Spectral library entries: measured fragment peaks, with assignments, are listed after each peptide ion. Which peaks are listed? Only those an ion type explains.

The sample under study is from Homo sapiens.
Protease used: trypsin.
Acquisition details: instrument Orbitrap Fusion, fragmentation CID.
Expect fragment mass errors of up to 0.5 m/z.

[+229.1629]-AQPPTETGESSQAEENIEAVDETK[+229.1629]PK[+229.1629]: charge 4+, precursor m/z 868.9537
429.4 249 (b2)
430.4 54 (b2 M+1)
473.4 320 (y2)
474.5 79 (y2 M+1)
588.7 215 (y6++)
638.2 123 (y7++)
673.8 168 (y8++)
724.5 45 (b5)
757.8 656 (b13++)
794.8 125 (y10++)
851.7 269 (y11++)
853.3 111 (b6)
854.4 60 (b6 M+1)
981.0 743 (y13++)
1016.4 999 (y14++)
1080.6 194 (y15++)
1100.4 113 (b19++)
1124.1 166 (y16++)
1150.0 250 (b20++)
1167.1 63 (y17++)
Confidence in the match: secure, 99%